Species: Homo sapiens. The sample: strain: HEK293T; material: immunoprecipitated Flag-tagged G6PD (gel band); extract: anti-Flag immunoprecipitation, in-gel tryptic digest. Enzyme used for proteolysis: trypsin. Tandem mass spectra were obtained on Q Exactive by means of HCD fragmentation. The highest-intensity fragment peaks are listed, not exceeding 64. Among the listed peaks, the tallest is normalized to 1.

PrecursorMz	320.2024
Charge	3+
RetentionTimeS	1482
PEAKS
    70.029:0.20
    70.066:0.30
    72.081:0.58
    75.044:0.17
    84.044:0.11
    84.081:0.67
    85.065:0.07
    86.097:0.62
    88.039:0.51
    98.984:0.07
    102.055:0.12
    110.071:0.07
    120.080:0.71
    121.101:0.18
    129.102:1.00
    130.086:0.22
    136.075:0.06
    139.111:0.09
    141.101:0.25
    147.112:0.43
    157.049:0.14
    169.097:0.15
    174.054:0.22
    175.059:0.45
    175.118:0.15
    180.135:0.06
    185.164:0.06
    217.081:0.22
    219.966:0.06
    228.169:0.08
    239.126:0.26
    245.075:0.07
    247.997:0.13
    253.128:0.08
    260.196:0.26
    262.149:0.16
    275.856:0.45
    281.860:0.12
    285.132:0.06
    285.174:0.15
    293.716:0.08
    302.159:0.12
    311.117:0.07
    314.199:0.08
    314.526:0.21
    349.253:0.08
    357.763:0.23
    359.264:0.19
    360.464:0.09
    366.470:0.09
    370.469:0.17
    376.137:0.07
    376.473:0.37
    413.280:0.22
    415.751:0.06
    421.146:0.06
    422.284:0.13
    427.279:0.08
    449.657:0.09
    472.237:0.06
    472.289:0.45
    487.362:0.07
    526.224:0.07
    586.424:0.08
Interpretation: DEKVKVLK
Match probability: 99%
Mods: none
Mass error: -0.5 ppm
Explained intensity: 49%
Backbone bonds with an ion: 7 of 7
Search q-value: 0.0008
From protein: Glucose-6-phosphate 1-dehydrogenase (G6PD, P11413)
Residues: 286-293
Organism: Homo sapiens
Neutral mass: 957.585 Da
Peaks accounted for:
72.08  imm(V)
84.04  imm(E-H2O)
84.08  imm(K-NH3)
86.10  imm(L/I)
88.04  a1
102.06  imm(E)
129.10  y1-H2O
130.09  y1-NH3
147.11  y1
180.14  y3^2+
217.08  a2
245.08  b2
260.20  y2
281.86  y7^3+
293.72  y5^2+
314.20  p-H2O^3+
314.53  p-NH3^3+
349.25  y6-NH3^2+
357.76  y6^2+
359.26  y3
413.28  y7-H2O^2+
422.28  y7^2+
472.24  b4
487.36  y4
586.42  y5